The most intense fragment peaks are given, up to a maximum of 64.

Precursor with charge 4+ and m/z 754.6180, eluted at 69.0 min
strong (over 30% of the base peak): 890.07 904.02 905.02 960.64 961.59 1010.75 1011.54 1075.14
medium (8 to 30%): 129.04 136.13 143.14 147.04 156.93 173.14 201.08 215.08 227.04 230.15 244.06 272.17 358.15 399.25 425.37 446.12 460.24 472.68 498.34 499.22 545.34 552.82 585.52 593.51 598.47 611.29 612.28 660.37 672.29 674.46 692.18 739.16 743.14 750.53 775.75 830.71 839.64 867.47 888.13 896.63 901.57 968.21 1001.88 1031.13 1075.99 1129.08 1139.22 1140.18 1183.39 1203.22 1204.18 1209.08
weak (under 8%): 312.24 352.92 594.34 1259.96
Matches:
1. ISSMEGERLREEMEEITQQQLVHDK (very high)
PTMs: none
Molecular formula: C124H207N37O46S2
Share of listed intensity explained: 49%
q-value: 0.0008
Organism: Mus musculus
Precursor neutral mass: 3014.443 Da
Order not shown by the fragments: S3-R8, L9-E14, H23-D24
Interpreted peaks: 129.04 y1-H2O+, 147.04 y1+, 173.14 a2+, 201.08 b2+, 244.06 y2-H2O+, 399.25 y3+, 498.34 y4+ or y8++, 611.29 y5+, 674.46 b17+++, 739.16 y6+, 839.64 b14++, 867.47 y7+, 890.07 b8+, 904.02 b15++, 960.64 b16++, 968.21 y24+++, 1001.88 b17-H2O++, 1010.75 b17++, 1075.14 b18++, 1139.22 b19++, 1203.22 b20++, 1259.96 b21++

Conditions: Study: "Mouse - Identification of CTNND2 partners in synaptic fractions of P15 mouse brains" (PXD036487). Organism: Mus musculus. Recorded for this sample: strain: Swiss; material: brain synaptic membrane fraction; time: postnatal day 15. Proteolysis was carried out with trypsin. Data were collected with HCD fragmentation on Orbitrap Fusion. Fragments were measured at unit resolution, so match them within 0.5 m/z.